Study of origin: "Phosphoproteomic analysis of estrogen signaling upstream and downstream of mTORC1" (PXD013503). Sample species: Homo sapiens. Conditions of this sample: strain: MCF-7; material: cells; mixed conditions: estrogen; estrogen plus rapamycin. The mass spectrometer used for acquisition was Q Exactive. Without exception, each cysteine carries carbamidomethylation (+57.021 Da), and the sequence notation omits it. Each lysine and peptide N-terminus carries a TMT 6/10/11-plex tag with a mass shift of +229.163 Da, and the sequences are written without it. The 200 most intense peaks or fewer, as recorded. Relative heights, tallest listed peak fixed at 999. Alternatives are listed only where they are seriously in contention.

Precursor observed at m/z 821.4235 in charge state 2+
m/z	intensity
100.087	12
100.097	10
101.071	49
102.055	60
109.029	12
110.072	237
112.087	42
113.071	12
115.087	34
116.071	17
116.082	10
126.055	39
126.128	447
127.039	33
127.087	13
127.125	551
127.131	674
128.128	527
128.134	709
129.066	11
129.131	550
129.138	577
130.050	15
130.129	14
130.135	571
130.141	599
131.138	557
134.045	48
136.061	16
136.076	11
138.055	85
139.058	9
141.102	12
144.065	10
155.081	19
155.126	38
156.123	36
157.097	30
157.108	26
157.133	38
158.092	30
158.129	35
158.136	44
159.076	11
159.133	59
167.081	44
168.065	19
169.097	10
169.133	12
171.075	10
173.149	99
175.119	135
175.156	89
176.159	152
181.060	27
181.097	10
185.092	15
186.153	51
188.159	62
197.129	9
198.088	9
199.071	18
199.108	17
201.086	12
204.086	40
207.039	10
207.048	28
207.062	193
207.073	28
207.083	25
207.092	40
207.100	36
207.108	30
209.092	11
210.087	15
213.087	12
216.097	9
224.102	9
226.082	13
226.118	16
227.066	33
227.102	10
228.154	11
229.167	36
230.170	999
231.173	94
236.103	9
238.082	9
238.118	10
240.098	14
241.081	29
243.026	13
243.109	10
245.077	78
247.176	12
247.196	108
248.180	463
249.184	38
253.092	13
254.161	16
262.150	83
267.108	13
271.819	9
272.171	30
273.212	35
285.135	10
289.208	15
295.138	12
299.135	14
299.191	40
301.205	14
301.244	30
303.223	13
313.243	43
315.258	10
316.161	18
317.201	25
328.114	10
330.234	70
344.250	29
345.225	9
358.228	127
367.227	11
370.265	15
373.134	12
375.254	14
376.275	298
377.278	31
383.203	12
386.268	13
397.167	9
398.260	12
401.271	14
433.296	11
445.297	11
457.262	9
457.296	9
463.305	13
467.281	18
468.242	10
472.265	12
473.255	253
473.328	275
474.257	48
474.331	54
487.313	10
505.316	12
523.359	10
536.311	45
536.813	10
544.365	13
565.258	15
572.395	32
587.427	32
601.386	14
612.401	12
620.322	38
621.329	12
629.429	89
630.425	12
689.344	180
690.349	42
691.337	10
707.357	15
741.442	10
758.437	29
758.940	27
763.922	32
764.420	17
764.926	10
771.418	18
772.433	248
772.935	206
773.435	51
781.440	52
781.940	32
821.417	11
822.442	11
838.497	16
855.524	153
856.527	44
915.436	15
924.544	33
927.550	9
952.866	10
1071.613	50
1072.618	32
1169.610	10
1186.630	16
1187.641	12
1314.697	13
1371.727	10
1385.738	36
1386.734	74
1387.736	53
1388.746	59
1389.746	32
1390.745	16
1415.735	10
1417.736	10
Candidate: QDFS(ph)PERPK (high, 99%)
Modified residues: phosphorylation on S4
Elemental formula: C64[13C]8H115N16[15N]2O23P
Calculated monoisotopic mass: 1640.8329 Da
Mass error: -0.3 ppm
Explained intensity: 67%
Protein: Actin remodeling regulator NHS (NHS, Q6T4R5)
Position in protein: 736-744
Protein's organism: Homo sapiens
Order not shown by the fragments: P5-E6
What each peak is: 376.275 y1 +K, 473.328 y2 +P, 629.429 y3 +R, 855.524 y5 +PE, 358.228 b1 +Q, 473.255 b2 +D, 620.322 b3 +F, 612.401 y3-NH3, 741.442 y4-NH3, 838.497 y5-NH3, 924.544 y6-H3PO4, 1071.613 y7-H3PO4, 536.311 y7-H3PO4++, 1186.630 y8-H3PO4, 689.344 b4-H3PO4, 915.436 b6-H3PO4, 330.234 a1, 772.433 prec-H3PO4++, 821.417 prec++, 383.203 internal PER, 101.071 Q immonium, 102.055 E immonium, 112.087 R-NH3 immonium, 230.170 cleaved tag, 126.128 reporter ion, 127.125 reporter ion, 127.131 reporter ion, 128.128 reporter ion, 128.134 reporter ion, 129.131 reporter ion, 129.138 reporter ion, 130.129 reporter ion, 130.135 reporter ion, 130.141 reporter ion, 131.138 reporter ion, 231.173 cleaved tag M+1, 377.278 y1 M+1, 474.257 b2 M+1, 474.331 y2 M+1, 536.813 y7-H3PO4++ M+1, 621.329 b3 M+1, 630.425 y3 M+1, 690.349 b4-H3PO4 M+1, 772.935 prec-H3PO4++ M+1, 773.435 prec-H3PO4++ M+2, 856.527 y5 M+1, 1072.618 y7-H3PO4 M+1, 1187.641 y8-H3PO4 M+1